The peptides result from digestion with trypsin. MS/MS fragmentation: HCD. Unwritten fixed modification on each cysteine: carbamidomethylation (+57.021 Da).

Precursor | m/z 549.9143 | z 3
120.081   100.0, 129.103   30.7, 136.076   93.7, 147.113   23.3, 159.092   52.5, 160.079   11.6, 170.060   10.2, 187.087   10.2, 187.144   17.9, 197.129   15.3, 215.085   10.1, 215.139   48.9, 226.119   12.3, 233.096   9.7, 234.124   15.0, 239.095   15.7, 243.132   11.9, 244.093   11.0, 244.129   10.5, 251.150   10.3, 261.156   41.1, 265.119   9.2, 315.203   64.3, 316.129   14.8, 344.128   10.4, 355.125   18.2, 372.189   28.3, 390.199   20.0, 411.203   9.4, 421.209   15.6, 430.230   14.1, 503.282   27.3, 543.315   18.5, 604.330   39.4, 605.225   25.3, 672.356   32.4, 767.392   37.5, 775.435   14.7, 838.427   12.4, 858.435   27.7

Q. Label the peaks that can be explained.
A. 120.081 -> imm. F, 129.103 -> y1-H2O, 136.076 -> imm. Y, 147.113 -> y1, 187.087 -> y3-NH3(2+), 187.144 -> internal TL-CO, 197.129 -> internal TL-H2O, 215.085 -> b2-H2O, 215.139 -> internal TL, 233.096 -> b2, 243.132 -> internal LE, 244.093 -> internal QD, 244.129 -> y2-NH3, 261.156 -> y2, 265.119 -> internal YT, 344.128 -> b3-H2O, 372.189 -> y3-H2O, 390.199 -> y3, 503.282 -> y4, 604.330 -> y5, 605.225 -> b5, 767.392 -> y6

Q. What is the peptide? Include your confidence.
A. MTEQDFEYTLENK
Probability correct: 0.99
Lower-ranked matches: -

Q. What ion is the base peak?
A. The signal at m/z 120.081 corresponds to imm. F, namely the immonium ion of phenylalanine.

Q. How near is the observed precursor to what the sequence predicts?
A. That is an error of +4.6 ppm, since the calculated m/z is 549.9117.